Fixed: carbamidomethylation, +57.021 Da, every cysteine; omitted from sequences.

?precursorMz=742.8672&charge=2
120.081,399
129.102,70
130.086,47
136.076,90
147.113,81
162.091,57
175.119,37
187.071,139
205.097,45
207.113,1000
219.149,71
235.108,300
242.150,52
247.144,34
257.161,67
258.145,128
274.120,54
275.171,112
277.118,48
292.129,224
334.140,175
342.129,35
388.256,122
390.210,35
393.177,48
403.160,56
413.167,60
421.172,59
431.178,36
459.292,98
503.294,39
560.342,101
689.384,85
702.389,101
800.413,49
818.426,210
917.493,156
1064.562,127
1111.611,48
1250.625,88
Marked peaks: 147.113 (y1 +K), 275.171 (y2 +Q), 388.256 (y3 +L), 459.292 (y4 +A), 560.342 (y5 +T), 689.384 (y6 +E), 818.426 (y7 +E), 917.493 (y8 +V), 1064.562 (y9 +F), 1250.625 (y11 +GE), 235.108 (b2 +SF), 292.129 (b3 +G), 421.172 (b4 +E), 129.102 (y1-H2O), 130.086 (y1-NH3), 257.161 (y2-H2O), 258.145 (y2-NH3), 800.413 (y7-H2O), 274.120 (b3-H2O), 403.160 (b4-H2O), 207.113 (a2), 393.177 (a4), 187.071 (internal GE), 205.097 (internal FG), 219.149 (internal FV-CO), 242.150 (internal LQ), 247.144 (internal FV), 277.118 (internal EF), 334.140 (internal FGE), 431.178 (internal EETA), 120.081 (immonium F)
Leading candidate: SFGEFVEETALQK 99%
Calculated monoisotopic mass: 1483.7195 Da | Mass error: +0.3 ppm | Cleavages seen: 11 of 12 | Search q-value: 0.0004

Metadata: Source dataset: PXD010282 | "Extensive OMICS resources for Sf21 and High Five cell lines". Organisms in this study: Spodoptera frugiperda and Trichoplusia ni. Recorded for this sample: strain: Sf21; material: cells; extract: tryptic peptides, high pH reversed-phase prefractionated; method: MaxQuant Andromeda peak list, HCD FTMS. Protease: trypsin. The software merged each recognised isotope cluster into one peak at charge 1.